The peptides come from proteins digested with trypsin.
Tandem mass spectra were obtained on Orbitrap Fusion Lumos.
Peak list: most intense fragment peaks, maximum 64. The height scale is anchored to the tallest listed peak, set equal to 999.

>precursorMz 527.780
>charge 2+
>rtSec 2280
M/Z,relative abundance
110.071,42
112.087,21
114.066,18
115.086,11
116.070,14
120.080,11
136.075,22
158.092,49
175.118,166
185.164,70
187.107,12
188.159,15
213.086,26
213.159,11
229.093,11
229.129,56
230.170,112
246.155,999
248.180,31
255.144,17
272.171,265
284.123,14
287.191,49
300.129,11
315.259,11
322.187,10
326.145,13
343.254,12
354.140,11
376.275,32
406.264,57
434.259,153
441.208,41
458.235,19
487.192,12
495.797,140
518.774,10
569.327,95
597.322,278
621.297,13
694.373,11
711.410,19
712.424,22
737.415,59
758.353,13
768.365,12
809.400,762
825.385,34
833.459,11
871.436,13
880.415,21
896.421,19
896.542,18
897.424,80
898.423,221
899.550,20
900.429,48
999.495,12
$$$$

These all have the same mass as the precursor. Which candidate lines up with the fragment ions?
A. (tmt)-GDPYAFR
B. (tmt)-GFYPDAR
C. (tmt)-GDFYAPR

(tmt)-GFYPDAR, labeled B.

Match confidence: confident
Ion assignments: R-NH3 immonium 112.087 | F immonium 120.080 | Y immonium 136.075 | y1-NH3 158.092 | y1 175.118 | internal PD 213.086 | y2-NH3 229.129 | intact tag 230.170 | y2 246.155 | internal PDA 284.123 | b1 287.191 | a2 406.264 | b2 434.259 | y4-NH3 441.208 | y4 458.235 | prec-H2O(2+) 518.774 | a3 569.327 | b3 597.322 | y5 621.297 | b4 694.373 | y6 768.365 | b5 809.400